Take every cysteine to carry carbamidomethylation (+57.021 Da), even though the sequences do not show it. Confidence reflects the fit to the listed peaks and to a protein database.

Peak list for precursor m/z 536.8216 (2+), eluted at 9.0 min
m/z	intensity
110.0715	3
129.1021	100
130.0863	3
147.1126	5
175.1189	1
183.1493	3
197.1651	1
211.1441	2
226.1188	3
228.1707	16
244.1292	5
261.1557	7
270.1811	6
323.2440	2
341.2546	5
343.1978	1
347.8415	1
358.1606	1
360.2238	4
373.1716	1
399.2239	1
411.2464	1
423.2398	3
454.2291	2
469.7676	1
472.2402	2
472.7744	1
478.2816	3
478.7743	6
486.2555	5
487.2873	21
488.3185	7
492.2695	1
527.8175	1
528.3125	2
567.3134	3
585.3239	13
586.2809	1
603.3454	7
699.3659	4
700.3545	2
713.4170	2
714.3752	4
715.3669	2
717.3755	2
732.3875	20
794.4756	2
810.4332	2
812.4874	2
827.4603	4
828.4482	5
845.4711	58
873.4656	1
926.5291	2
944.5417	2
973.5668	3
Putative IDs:
  VKIEDKVNK: very high, 99%
Modified residues: none
Chemical formula: C47H85N13O15
Error: -0.2 ppm
Cleavages seen: 8 of 8
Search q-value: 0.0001
Taxon: Homo sapiens
Precursor neutral mass: 1071.629 Da
Peak identities:
110.0715	3	?
129.1021	100	y1-18
130.0863	3	y1-17
147.1126	5	y1
175.1189	1	?
183.1493	3	?
197.1651	1	?
211.1441	2	b2-17
226.1188	3	?
228.1707	16	b2
244.1292	5	y2-17
261.1557	7	y2
270.1811	6	?
323.2440	2	b3-18
341.2546	5	b3
343.1978	1	y3-17
347.8415	1	?
358.1606	1	internal IED
360.2238	4	y3
373.1716	1	internal EDK
399.2239	1	?
411.2464	1	?
423.2398	3	y7^2
454.2291	2	?
469.7676	1	?
472.2402	2	internal EDKV
472.7744	1	?
478.2816	3	y8-18^2
478.7743	6	y8-17^2
486.2555	5	internal KIED
487.2873	21	y8^2
488.3185	7	y4
492.2695	1	?
527.8175	1	precursor-18^2
528.3125	2	precursor-17^2
567.3134	3	b5-18
585.3239	13	b5
586.2809	1	?
603.3454	7	y5
699.3659	4	?
700.3545	2	?
713.4170	2	b6
714.3752	4	y6-18
715.3669	2	y6-17
717.3755	2	?
732.3875	20	y6
794.4756	2	b7-18
810.4332	2	?
812.4874	2	b7
827.4603	4	y7-18
828.4482	5	y7-17
845.4711	58	y7
873.4656	1	?
926.5291	2	b8
944.5417	2	?
973.5668	3	y8

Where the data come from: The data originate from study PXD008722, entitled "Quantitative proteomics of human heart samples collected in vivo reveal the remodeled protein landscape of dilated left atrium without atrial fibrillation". The origin of the sample is Homo sapiens. The sample: material: right atrium biopsy; clinical group: mitral valve regurgitation; fraction: 6. Digestion of the proteins employed trypsin. Instrument: Q Exactive (fragmentation by HCD).